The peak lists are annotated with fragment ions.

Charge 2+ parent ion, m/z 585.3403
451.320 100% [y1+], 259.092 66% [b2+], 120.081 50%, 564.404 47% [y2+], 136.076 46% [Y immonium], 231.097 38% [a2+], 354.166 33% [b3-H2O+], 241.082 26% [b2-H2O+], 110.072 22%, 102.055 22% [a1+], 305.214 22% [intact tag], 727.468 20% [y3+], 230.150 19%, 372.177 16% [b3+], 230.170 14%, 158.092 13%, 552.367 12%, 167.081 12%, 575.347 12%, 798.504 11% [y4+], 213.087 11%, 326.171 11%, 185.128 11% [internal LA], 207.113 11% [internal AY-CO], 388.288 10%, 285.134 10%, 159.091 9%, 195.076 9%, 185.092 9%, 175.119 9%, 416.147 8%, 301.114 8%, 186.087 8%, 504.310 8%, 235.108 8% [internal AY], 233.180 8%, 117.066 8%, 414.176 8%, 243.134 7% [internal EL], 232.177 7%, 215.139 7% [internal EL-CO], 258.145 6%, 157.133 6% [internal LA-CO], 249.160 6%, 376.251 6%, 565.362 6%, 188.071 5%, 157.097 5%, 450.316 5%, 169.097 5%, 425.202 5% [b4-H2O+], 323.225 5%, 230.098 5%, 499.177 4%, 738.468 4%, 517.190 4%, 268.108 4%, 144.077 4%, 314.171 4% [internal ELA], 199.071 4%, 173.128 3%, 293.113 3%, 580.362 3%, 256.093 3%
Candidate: EELAYLK[TMTpro] - high, 98%
Elemental formula: C48[13C]7H89N9[15N]2O16; Theoretical neutral mass: 1168.6664 Da; Precursor error: -0.3 ppm; Backbone bonds with an ion: 5 of 6; Observed mass: 1168.666 Da

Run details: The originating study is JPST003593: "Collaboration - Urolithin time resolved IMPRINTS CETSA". This sample is of Homo sapiens origin. The sample: strain: HEK293; material: cells; fraction: 2. Digestion of the proteins employed trypsin. The measurements used Q Exactive as the mass spectrometer and HCD for fragmentation.